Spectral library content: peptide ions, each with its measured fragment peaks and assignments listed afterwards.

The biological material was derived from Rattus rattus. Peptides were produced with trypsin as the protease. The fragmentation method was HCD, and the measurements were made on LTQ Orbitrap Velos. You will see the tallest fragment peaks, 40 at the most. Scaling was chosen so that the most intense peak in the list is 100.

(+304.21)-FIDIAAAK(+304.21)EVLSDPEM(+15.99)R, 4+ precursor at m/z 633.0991
143.1005; 6
145.1075; 6
147.1096; 5
175.1189; 6 y1
201.1236; 6 int(LS)
201.1839; 12
203.1837; 5
219.1943; 8
229.1183; 10 int(ID)
258.1562; 15 y2-CH4SO
305.2104; 13 cleaved tag
322.1541; 5 y2
340.6987; 5
388.2841; 6
397.2404; 12
424.2848; 5 a1
432.7589; 13
445.1200; 6
452.2781; 38 b1
484.2518; 70 y4-CH4SO
543.3248; 9
548.2504; 37 y4
562.3481; 6 int(K(+304.21)E)
565.3627; 10 b2
575.3788; 7 int(AAK(+304.21))
646.4155; 5 int(AAAK(+304.21))
680.3892; 100 b3
686.3105; 8 y6-CH4SO
704.4202; 8 int(AAK(+304.21)E)
719.9446; 5 b8++
750.3086; 9 y6
775.4592; 5 b4-H2O
784.4658; 10 b9++
793.4738; 24 b4
799.3949; 15 y7-CH4SO
863.3943; 10 y7
864.5062; 15 b5
898.4632; 5 y8-CH4SO
935.5474; 7 b6
1027.5065; 5 y9-CH4SO
Reliability: very strong

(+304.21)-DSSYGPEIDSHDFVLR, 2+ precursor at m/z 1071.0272
110.0714; 14 Imm-H
141.0939; 7
143.1010; 7
145.1083; 8
147.1094; 6
158.0925; 7 y1-NH3
175.1191; 37 y1
201.1839; 26
203.1838; 13
205.1905; 6
219.1940; 6
225.0984; 8 int(SH)
227.1023; 6 int(PE)
253.0934; 8 int(HD)
271.1766; 9 y2-NH3
288.2048; 5 y2
322.2376; 7
340.1254; 13 int(DSH)
420.2365; 100 b1
429.0884; 9
445.1200; 40
455.1518; 7 int(DSHD)
479.2751; 6 a2
487.1927; 6 int(SHDF)
489.2574; 39 b2-H2O
507.2697; 8 b2
534.3403; 32 y4
566.3051; 8 a3
574.3477; 11
576.2902; 9 b3-H2O
588.3113; 7
594.3016; 7 b3
602.3416; 24
649.3649; 5 y5
715.4240; 5
729.3682; 8
804.3831; 6
814.3850; 6 b5
873.4572; 14 y7
1255.6348; 7
Reliability: very strong

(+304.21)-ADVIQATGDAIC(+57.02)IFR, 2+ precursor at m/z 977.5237
112.0869; 6 Imm-R-NH3
133.0429; 21 Imm-C(cam)
141.0937; 10
143.1005; 8
145.1020; 8
147.1088; 6
157.1333; 7
158.0923; 15 y1-NH3
159.0763; 6 int(TG)
163.1108; 6
175.1189; 32 y1
187.1073; 6
190.0973; 13
200.1030; 7 int(QA)
201.1838; 27
203.1834; 15
205.1901; 8
242.1498; 10 int(IQ)
244.0928; 8 int(GDA)
246.1269; 34
254.1502; 9
273.0902; 6
274.1037; 26 int(TGD)
284.1236; 6
286.1392; 9
304.2258; 13
305.1603; 12 y2-NH3
305.2081; 6 cleaved tag
322.1873; 6 y2
327.1291; 7
344.1638; 9
345.1339; 11 int(ATGD)
376.2464; 35 b1
445.1200; 17
455.1877; 7
456.1704; 8
491.2730; 100 b2
590.3416; 19 b3
703.4251; 6 b4
779.4244; 7 y6
Reliability: very strong

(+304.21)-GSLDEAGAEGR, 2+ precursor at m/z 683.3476
102.0550; 13 Imm-E
112.0871; 17 Imm-R-NH3
129.0658; 11 int(AG)
141.0936; 14
143.1008; 13
145.1021; 11
147.1093; 12
158.0925; 54 y1-NH3
158.1175; 9
159.1040; 11
161.1106; 12
172.1080; 13
175.1190; 62 y1
201.0873; 10 int(EA)
201.1839; 66
203.1837; 36
205.1903; 19
215.1138; 23 y2-NH3
219.1945; 12
232.1405; 100 y2
245.0769; 18 int(DE)
258.1087; 16 int(EAG)
283.1404; 12
326.1461; 16
362.2313; 29 b1
421.2684; 12 a2
429.0885; 19
431.2515; 13 b2-H2O
445.1200; 81
449.2623; 22 b2
489.2410; 20 y5
560.2788; 50 y6
562.3480; 10 b3
671.3093; 18 y7-H2O
677.3736; 40 b4
689.3220; 83 y7
804.3469; 11 y8
806.4163; 21 b5
934.4742; 13 b7
1061.4861; 45
Reliability: very strong